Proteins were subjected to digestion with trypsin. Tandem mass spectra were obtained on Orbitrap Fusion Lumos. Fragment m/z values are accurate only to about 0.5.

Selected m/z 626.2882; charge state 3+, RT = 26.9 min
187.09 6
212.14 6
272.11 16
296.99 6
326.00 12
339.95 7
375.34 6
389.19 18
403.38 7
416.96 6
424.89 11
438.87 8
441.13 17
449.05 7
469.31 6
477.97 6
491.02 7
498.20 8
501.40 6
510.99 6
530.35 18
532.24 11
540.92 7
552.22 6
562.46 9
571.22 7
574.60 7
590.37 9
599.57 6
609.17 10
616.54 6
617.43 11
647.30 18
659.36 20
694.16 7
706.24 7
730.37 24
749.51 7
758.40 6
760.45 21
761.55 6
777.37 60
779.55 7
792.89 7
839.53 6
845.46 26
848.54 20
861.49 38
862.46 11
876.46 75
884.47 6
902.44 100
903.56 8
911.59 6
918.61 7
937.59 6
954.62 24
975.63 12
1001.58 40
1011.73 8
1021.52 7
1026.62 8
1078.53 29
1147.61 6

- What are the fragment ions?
  902.44 y8 | 876.46 b7 | 777.37 b6 | 1001.58 y9 | 845.46 y7 | 730.37 y6 | 760.45 b6-NH3 | 848.54 a7 | 659.36 y5 | 389.19 b6++ | 530.35 y4 | 272.11 y2 or b4++ | 975.63 b8 | 438.87 b7++ | 903.56 y8 isotope | 706.24 b5 | 884.47 y8-H2O | 501.40 y9++ | 1147.61 b10 | 761.55 b6-NH3 isotope

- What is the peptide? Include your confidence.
  ERC[Carbamidomethyl]PYAVVGDAEEEPR 99%

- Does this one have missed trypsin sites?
  The missed-cleavage count is 1, with no cut after R2.

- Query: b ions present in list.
  b5, b6, b7, b8 and b10.